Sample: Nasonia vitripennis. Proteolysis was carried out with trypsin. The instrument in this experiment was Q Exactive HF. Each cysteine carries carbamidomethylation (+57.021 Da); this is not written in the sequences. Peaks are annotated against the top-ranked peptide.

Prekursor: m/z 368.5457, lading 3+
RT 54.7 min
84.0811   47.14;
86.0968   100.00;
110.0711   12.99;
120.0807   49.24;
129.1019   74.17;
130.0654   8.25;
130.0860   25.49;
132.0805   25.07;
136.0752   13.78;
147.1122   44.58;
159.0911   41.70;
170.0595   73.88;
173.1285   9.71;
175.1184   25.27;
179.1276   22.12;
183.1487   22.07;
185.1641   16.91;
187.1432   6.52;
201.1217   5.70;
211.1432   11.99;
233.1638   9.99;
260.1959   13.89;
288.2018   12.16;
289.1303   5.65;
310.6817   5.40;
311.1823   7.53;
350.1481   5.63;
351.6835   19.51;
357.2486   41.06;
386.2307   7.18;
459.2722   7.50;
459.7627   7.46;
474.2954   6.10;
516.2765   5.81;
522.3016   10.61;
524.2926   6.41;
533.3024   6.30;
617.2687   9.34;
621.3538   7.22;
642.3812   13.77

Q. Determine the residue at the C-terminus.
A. Residue: lysine (K).

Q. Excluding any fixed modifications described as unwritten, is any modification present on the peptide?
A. No.

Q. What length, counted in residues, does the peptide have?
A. Its length is 9 residues.

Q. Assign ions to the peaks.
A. {"L/I immonium": 86.10, "y1-H2O": 129.10, "F immonium": 120.08, "K-NH3 immonium": 84.08, "y1": 147.11, "W immonium": 159.09, "y3": 357.25, "y1-NH3": 130.09, "y3++": 179.13, "internal-LP-CO": 183.15, "y2": 260.20, "y6": 642.38, "internal-LP": 211.14, "b5-NH3": 617.27, "y8++": 459.27}

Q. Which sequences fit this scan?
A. WFKDGLPLK - firm, 99%

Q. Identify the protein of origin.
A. Obscurin (A0A7M7QAM3), residues 3422 to 3430; it is shared, with other genes numbering 8.